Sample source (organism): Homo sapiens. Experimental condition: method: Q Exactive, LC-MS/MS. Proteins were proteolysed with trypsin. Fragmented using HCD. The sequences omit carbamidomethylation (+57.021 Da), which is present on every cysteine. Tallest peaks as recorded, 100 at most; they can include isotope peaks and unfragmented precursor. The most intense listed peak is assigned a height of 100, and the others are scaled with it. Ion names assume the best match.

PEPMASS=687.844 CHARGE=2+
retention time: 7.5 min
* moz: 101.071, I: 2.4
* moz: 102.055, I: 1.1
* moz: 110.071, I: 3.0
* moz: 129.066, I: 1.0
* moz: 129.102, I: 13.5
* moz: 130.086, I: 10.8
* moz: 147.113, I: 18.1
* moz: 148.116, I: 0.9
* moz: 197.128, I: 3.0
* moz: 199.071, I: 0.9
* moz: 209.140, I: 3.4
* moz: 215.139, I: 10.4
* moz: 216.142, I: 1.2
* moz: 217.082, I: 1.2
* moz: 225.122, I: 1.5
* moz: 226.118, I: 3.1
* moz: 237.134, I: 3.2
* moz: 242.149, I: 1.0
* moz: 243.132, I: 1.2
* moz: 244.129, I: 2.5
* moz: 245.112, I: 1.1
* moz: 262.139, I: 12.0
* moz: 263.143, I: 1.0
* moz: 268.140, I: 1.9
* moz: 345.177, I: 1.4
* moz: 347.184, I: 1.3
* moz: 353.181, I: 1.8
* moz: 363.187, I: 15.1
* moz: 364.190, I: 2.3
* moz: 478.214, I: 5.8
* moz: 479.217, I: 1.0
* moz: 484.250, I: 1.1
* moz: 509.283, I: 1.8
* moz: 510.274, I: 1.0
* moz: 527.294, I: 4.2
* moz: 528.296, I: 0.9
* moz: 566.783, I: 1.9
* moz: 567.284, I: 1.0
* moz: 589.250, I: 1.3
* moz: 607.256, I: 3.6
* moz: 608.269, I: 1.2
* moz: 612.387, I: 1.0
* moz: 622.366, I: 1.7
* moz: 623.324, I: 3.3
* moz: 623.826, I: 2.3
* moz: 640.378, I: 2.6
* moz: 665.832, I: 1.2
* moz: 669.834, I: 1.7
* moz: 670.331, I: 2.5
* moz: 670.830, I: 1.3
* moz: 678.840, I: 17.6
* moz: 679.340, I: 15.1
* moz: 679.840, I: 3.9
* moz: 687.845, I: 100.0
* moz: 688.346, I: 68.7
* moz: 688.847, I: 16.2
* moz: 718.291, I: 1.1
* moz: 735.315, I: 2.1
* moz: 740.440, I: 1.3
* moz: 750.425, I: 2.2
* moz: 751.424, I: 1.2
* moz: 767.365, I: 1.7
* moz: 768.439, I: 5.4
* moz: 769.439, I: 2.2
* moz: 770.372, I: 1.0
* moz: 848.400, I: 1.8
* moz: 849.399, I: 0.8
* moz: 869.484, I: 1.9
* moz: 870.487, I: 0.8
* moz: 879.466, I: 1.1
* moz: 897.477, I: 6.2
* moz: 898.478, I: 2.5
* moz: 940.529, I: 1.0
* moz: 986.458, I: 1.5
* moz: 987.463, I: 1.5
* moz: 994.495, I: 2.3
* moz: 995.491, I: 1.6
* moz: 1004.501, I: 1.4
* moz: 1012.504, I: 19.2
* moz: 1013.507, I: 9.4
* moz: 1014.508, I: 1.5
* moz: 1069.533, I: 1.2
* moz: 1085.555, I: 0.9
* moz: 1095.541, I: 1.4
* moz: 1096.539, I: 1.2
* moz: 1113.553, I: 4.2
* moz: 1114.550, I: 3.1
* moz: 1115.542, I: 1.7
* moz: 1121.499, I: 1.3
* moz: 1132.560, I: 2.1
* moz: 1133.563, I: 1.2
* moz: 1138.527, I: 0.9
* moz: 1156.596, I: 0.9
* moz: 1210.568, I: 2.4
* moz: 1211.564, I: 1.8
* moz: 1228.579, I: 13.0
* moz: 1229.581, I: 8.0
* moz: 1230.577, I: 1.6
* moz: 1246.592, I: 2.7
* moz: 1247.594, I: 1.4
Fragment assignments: 687.845 -> precursor++, 688.346 -> precursor++ M+1, 1012.504 -> b8, 147.113 -> y1, 678.840 -> precursor-H2O++, 688.847 -> precursor++ M+2, 363.187 -> y3, 679.340 -> precursor-H2O++ M+1, 129.102 -> y1-H2O, 1228.579 -> b10, 262.139 -> y2, 130.086 -> y1-NH3, 215.139 -> a2, 1013.507 -> b8 M+1, 1229.581 -> b10 M+1, 897.477 -> b7, 478.214 -> y4, 768.439 -> b6, 1113.553 -> b9, 527.294 -> b4, 679.840 -> precursor-H2O++ M+2, 607.256 -> y5, 623.324 -> y10++, 1114.550 -> b9 M+1, 640.378 -> b5, 244.129 -> y2-H2O, 898.478 -> b7 M+1, 101.071 -> imm(Q), 1210.568 -> b10-H2O, 623.826 -> y10++ M+1, 994.495 -> b8-H2O, 364.190 -> y3 M+1, 750.425 -> b6-H2O, 769.439 -> b6 M+1, 1132.560 -> y9, 735.315 -> y6, 869.484 -> a7, 566.783 -> y9++, 1211.564 -> b10-H2O M+1, 848.400 -> y7, 509.283 -> b4-H2O, 353.181 -> b3-H2O, 622.366 -> b5-H2O, 995.491 -> b8-H2O M+1, 1230.577 -> b10 M+2, 225.122 -> b2-H2O, 1014.508 -> b8 M+2, 1095.541 -> b9-H2O, 345.177 -> y3-H2O, 1004.501 -> y8, 589.250 -> y5-H2O, 740.440 -> a6, 217.082 -> int DT, 1096.539 -> b9-H2O M+1, 243.132 -> b2, 1133.563 -> y9 M+1, 216.142 -> a2 M+1, 751.424 -> b6-H2O M+1, 102.055 -> a1, 879.466 -> b7-H2O, 245.112 -> y2-NH3, 718.291 -> y6-NH3, 612.387 -> a5, 479.217 -> y4 M+1, 263.143 -> y2 M+1, 242.149 -> int IQ, 567.284 -> y9++ M+1, 1085.555 -> a9, 148.116 -> y1 M+1, 528.296 -> b4 M+1, 199.071 -> int DT-H2O, 870.487 -> a7 M+1, 849.399 -> y7 M+1
Proposed sequence: EIQRLQEDTDK - firm, 99%
Modifications: none
Chemical formula: C56H95N17O23
Monoisotopic mass: 1373.6787 Da
Cleavages seen: 10 of 10
Taxon: Homo sapiens
Measured neutral mass: 1373.673 Da
Residues whose order the peaks leave open: none